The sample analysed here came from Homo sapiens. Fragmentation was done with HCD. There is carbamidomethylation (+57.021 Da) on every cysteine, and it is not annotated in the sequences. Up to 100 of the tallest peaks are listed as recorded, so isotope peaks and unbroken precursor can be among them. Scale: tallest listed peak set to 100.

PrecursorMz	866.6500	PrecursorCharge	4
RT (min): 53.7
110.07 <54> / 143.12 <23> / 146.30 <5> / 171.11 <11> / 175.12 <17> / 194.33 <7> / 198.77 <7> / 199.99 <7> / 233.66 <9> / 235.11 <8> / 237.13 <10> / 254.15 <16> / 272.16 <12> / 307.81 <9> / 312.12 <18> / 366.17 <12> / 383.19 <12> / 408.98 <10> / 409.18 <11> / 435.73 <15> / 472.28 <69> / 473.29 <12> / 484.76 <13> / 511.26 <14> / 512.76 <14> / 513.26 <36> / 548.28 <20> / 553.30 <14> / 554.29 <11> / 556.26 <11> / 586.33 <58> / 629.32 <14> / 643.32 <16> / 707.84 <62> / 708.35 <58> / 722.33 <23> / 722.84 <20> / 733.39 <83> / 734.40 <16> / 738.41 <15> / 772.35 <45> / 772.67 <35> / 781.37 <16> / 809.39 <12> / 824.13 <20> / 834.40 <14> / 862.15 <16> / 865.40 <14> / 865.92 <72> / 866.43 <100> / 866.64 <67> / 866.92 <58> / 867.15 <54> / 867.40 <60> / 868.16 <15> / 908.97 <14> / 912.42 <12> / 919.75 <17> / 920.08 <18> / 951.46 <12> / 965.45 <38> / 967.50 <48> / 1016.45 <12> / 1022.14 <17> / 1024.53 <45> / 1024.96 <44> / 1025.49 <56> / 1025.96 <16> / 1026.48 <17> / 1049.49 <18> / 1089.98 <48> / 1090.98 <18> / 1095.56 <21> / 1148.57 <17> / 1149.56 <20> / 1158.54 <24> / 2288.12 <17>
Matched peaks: 110.07 [H immonium] | 175.12 [y1] | 366.17 [internal-VHE] | 383.19 [b4-H2O] | 435.73 [y7²⁺] | 472.28 [y4] | 473.29 [y4 M+1] | 512.76 [y9²⁺] | 513.26 [y9²⁺ M+1] | 548.28 [y10²⁺] | 586.33 [y5] | 722.33 [y13²⁺] | 733.39 [y6] | 734.40 [y6 M+1] | 781.37 [b14²⁺] | 862.15 [prec-NH3⁴⁺] | 967.50 [y8] | 1024.53 [y9] | 1095.56 [y10]
Suggested sequence: LTEGLHGFHVHEFGDNTAGCTSAGPHFNPLSR with an M+1 precursor
Confidence: 75%
Not ruled out: LTEGLHGFHVHEFGDN(+0.98)TAGCTSAGPHFNPLSR (confidence 10%)
The 1 Da shift has two readings: isotope or deamidation.
Species: Homo sapiens